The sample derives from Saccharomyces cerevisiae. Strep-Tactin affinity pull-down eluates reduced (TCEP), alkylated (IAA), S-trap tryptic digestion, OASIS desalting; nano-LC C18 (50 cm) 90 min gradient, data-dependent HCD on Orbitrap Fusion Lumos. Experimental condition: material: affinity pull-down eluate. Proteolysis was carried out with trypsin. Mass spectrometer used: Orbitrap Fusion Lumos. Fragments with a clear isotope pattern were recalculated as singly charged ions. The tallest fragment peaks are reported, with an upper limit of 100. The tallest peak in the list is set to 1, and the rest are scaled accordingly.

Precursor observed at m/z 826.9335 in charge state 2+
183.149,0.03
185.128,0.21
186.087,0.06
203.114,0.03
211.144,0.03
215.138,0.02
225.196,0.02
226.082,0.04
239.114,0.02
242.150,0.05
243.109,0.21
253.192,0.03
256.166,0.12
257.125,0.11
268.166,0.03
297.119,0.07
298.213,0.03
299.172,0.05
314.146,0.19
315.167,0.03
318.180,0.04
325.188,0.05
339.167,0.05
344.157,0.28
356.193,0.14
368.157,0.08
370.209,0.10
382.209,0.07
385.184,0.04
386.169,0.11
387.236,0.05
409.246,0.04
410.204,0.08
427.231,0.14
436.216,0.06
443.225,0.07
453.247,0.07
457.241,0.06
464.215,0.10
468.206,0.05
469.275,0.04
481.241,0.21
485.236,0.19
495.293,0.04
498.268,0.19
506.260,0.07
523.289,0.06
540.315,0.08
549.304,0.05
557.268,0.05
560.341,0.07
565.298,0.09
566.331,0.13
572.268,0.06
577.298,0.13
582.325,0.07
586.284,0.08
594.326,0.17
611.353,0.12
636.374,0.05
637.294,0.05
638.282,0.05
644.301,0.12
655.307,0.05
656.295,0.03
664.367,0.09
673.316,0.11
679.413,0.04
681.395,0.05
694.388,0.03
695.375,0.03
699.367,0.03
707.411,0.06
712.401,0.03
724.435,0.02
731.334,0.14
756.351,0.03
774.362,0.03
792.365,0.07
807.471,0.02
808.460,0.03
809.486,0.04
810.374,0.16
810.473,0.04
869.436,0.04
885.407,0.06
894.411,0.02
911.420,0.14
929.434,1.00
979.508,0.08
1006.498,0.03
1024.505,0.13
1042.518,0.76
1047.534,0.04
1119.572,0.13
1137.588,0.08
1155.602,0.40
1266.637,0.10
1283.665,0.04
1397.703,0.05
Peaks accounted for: y2 +TH (257.125), y3 +S (344.157), y4 +V (443.225), y5 +N (557.268), y6 +S (644.301), y7 +S (731.334), y9 +TP (929.434), y10 +L (1042.518), y11 +L (1155.602), y12 +Q (1283.665), y13 +N (1397.703), b2 +AL (185.128), b3 +A (256.166), b4 +N (370.209), b5 +Q (498.268), b6 +L (611.353), b7 +L (724.435), y2-H2O (239.114), y8-H2O (810.374), y9-H2O (911.420), y10-H2O (1024.505), y11-H2O (1137.588), y12-NH3 (1266.637), b5-NH3 (481.241), b6-NH3 (594.326), b7-NH3 (707.411), b8-H2O (807.471), b8-NH3 (808.460), int. AN (186.087), int. LT (215.138), int. QL (242.150), int. NQ (243.109), int. LAN (299.172), int. ANQ (314.146), int. NQL (356.193), int. PSSN (386.169), int. LANQ (427.231), int. NQLL (469.275), int. PSSNV (485.236), int. PSSNVS (572.268)
Suggested sequence: ALANQLLTPSSNVSTH
Confidence: very high, 99%
Could also be: -
Molecular formula: C70H117N21O25 | Calculated mass: 1651.8529 Da | Error: -0.3 ppm | Cleavages seen: 12 of 15 | Species: Saccharomyces cerevisiae | Precursor neutral mass: 1651.852 Da | Peptide ends: one end was not made by the enzyme | Order taken from the database: A1-L2, T8-P9, T15-H16